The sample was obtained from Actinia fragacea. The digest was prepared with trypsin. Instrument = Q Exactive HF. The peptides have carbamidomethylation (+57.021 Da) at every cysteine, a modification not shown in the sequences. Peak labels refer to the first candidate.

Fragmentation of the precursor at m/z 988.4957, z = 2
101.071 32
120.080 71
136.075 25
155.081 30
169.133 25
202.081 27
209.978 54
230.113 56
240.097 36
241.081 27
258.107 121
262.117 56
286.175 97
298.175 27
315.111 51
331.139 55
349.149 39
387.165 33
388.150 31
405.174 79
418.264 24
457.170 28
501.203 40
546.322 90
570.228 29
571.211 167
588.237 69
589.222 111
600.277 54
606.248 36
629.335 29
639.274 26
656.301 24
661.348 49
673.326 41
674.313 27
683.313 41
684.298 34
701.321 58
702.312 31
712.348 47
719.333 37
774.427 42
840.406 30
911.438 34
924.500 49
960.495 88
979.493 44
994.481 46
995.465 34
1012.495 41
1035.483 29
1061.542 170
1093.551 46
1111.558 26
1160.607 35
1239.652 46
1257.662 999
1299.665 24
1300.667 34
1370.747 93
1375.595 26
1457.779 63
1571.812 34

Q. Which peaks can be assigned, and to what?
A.
  418.264 y4
  546.322 y5
  661.348 y6
  774.427 y7
  960.495 y9
  1061.542 y10
  1160.607 y11
  1257.662 y12
  629.335 y12++
  1370.747 y13
  1457.779 y14
  1571.812 y15
  258.107 b2
  405.174 b3
  606.248 b5
  719.333 b6
  1239.652 y12-H2O
  240.097 b2-H2O
  241.081 b2-NH3
  387.165 b3-H2O
  388.150 b3-NH3
  501.203 b4-H2O
  588.237 b5-H2O
  589.222 b5-NH3
  701.321 b6-H2O
  702.312 b6-NH3
  101.071 a1
  230.113 a2
  979.493 parent-H2O++
  202.081 internal NS
  262.117 internal FN
  298.175 internal SLP
  331.139 internal FNS-H2O
  349.149 internal FNS
  120.080 imm F

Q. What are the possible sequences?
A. QEFNSLPVTGELDQATVK - 0.90

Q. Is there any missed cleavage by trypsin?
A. No missed cleavages.

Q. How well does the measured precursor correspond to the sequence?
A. Theory gives m/z 988.5022; the error is then -6.6 ppm.

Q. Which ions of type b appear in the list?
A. b2, b3, b5 and b6.